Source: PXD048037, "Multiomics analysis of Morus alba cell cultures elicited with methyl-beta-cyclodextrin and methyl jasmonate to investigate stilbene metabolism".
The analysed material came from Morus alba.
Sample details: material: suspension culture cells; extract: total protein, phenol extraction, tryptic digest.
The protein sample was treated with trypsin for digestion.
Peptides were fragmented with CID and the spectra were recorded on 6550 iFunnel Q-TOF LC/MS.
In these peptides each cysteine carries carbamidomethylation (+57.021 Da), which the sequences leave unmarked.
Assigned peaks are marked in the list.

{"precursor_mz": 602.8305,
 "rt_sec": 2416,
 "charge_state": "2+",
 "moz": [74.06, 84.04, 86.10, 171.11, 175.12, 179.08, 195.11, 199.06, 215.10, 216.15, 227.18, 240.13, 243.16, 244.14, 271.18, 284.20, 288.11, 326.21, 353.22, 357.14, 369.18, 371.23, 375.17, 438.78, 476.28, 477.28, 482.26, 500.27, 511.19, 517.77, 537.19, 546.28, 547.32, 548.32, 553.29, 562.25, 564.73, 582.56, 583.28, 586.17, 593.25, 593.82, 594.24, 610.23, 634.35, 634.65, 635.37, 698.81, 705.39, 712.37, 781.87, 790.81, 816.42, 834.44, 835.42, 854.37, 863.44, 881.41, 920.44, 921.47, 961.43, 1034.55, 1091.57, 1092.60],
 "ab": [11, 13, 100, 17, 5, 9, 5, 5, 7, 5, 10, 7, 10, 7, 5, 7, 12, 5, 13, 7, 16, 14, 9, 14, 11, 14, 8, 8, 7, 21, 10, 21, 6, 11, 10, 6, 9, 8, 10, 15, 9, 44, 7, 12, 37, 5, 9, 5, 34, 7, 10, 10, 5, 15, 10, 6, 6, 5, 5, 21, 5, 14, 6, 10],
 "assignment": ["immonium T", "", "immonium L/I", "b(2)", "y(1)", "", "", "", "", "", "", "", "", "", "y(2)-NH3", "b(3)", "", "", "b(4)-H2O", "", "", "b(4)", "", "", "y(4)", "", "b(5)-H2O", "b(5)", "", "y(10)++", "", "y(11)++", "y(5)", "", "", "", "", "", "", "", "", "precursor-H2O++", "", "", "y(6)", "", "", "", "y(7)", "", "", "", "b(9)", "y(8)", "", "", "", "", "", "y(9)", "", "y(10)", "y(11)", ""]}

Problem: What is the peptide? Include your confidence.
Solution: IGLSEASASTIR (prob. 0.99)

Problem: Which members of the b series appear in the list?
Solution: b2, b3, b4, b5 and b9.

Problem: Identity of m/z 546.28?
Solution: The ion observed at m/z 546.28 is y(11)++. It represents the last 11 residues (GLSEASASTIR), charge 2+.